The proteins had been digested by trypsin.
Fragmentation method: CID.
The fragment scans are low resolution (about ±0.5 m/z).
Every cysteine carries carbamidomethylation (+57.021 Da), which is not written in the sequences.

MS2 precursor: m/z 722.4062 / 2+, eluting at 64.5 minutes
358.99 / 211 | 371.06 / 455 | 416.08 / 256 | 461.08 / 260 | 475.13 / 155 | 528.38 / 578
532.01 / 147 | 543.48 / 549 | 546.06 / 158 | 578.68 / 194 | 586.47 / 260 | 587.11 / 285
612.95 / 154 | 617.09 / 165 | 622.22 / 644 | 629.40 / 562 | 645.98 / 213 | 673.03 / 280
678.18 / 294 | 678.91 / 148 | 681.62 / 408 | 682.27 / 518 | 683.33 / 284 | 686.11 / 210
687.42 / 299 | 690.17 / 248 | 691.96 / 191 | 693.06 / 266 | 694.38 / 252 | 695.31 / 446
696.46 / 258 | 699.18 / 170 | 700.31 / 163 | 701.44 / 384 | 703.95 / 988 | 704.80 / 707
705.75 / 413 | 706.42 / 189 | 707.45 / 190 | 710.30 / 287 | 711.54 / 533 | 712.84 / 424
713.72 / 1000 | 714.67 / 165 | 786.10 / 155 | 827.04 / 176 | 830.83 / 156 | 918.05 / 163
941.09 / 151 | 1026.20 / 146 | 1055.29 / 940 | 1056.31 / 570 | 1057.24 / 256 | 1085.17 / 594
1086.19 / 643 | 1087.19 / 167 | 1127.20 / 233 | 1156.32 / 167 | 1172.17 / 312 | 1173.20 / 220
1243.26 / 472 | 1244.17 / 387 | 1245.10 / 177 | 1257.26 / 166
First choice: SVTTPLDIAAQISK
Probability: 0.99
PTMs: none
Elemental formula: C63H110N16O22
Theoretical neutral mass: 1442.7981 Da
Backbone bonds with an ion: 4 of 13
Order not shown by the fragments: P5-A10, Q11-K14
Peak assignments: 713.72 precursor-H2O²⁺; 528.38 y10²⁺; 629.40 y12²⁺; 371.06 b4-H2O; 475.13 y4; 678.91 y13²⁺